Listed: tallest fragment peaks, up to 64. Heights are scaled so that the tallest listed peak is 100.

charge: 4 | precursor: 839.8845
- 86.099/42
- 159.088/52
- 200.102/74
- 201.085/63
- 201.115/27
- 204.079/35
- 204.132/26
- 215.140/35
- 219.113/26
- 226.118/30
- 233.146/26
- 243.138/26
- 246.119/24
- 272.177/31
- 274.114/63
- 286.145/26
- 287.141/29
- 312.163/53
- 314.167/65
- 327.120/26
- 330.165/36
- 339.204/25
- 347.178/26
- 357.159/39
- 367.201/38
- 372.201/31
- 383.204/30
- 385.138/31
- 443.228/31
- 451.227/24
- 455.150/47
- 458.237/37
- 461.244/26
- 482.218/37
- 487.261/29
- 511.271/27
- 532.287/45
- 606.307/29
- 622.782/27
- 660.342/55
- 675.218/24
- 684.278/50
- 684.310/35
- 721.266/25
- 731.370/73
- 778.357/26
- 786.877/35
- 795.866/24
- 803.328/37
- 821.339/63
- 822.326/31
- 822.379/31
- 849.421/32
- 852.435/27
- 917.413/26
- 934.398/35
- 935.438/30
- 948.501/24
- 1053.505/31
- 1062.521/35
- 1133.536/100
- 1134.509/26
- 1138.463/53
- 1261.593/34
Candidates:
  AELFAQSC[Carbamidomethyl]C[Carbamidomethyl]ALESWLESLQAQLHSDDYGK 99%
PTMs: carbamidomethylation on C8 and carbamidomethylation on C9 | Theoretical neutral mass: 3355.5125 Da | Error: -1.1 ppm | Matched intensity: 42% | Backbone bonds with an ion: 15 of 28 | Protein: Spectrin beta chain, non-erythrocytic 2 (SPTBN2, O15020) | Neutral mass: 3355.509 Da | Order not fixed by the main ion series: A1-E2, S7-A10, E12-L15, E16-L18, A20-L22, S24-D25, G28-K29
Identified fragments:
| m/z | ion |
|---|---|
| 86.10 | Imm-L/I |
| 201.09 | b2 |
| 204.13 | y2 |
| 314.17 | b3 |
| 330.17 | int(LES) |
| 367.20 | y3 |
| 443.23 | b4-H2O |
| 455.15 | int(HSDD) |
| 461.24 | b4 |
| 482.22 | y4 |
| 532.29 | b5 |
| 622.78 | y11-NH3++ |
| 660.34 | b6 |
| 684.28 | y6 |
| 786.88 | y14-H2O++ |
| 795.87 | y14++ |
| 803.33 | y7-H2O |
| 821.34 | y7 |
| 917.41 | y8-NH3 |
| 1053.51 | y18++ |
| 1133.54 | y10 |
| 1138.46 | b10 |
| 1261.59 | y11 |

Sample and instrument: The biological material was derived from Homo sapiens. Conditions of this sample: material: induced pluripotent stem cells; strain: 32R1-P32. For digestion, trypsin was used. Acquisition instrument: TripleTOF 5600.